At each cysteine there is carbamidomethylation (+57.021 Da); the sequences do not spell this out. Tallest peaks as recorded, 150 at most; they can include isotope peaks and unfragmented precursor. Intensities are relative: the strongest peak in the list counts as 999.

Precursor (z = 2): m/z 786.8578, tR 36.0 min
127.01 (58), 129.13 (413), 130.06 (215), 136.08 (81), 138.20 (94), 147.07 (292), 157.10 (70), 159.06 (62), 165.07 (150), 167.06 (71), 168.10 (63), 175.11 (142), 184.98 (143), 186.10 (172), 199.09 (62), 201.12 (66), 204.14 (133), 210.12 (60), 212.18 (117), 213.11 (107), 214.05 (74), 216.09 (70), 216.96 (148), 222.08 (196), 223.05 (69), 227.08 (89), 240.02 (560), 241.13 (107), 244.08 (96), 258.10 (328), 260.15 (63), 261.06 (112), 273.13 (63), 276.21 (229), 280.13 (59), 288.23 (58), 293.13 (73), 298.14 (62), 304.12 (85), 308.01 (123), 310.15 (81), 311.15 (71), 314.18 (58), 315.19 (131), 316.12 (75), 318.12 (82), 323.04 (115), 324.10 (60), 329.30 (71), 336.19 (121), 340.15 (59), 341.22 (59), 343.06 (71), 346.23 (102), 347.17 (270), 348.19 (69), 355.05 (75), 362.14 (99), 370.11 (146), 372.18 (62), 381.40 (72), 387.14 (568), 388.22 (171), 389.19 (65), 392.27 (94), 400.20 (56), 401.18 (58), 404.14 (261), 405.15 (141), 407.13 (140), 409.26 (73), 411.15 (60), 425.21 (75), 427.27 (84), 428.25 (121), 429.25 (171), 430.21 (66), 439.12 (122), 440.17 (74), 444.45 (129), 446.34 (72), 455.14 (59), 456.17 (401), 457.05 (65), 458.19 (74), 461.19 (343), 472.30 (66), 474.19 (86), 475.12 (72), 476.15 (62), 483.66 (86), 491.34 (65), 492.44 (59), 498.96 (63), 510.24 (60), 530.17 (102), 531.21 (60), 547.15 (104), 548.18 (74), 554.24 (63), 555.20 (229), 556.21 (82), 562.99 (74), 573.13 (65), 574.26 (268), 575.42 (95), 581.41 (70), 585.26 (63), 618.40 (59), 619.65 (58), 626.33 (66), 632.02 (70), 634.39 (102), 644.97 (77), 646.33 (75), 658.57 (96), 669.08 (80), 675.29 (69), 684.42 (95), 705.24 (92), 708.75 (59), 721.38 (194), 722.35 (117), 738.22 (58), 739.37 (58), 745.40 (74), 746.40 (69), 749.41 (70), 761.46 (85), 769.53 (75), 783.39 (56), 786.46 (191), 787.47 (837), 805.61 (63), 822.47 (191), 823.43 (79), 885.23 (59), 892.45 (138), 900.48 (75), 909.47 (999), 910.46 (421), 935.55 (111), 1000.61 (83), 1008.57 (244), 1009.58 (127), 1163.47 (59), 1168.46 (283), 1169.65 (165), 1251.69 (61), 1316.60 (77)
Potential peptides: {"EQM(+15.99)CVSTFLNAEK": "99%"}
Modified residues: oxidation on M3
Mass error: +3.2 ppm
Share of listed intensity explained: 36%
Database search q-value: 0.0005
Measured neutral mass: 1571.701 Da
Order not fixed by the main ion series: E1-Q2
What each peak is: y1-H2O+ (129.13); y1+ (147.07); b2-H2O+ (240.02); b2+ (258.10); y2+ (276.21); y3+ (347.17); b3-H2O+ (387.14); b3-H2O+ M+1 (388.22); b3+ (405.15); y4+ (461.19); b4-H2O+ (547.15); y5+ (574.26); y5+ M+1 (575.42); y11++ (658.57); y6+ (721.38); y7+ (822.47); y7+ M+1 (823.43); y8-NH3+ (892.45); y8+ (909.47); y8+ M+1 (910.46); y9+ (1008.57); y9+ M+1 (1009.58); y10+ (1168.46); y10+ M+1 (1169.65)

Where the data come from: The sample originates from Sus scrofa domesticus. Proteomics of seminal plasma extracellular vesicles from boars with extremely high or low sperm motility, to find protein biomarkers related to sperm motility. Twelve boars were studied, six per motility group. Recorded for this sample: strain: Yorkshire; material: seminal plasma extracellular vesicles; extract: ultracentrifugation-isolated vesicles, urea lysis, FASP trypsin digest. The enzyme used for digestion was trypsin. The instrument was Orbitrap Fusion, and the fragmentation method was HCD. Fragment tolerance: 0.5 m/z.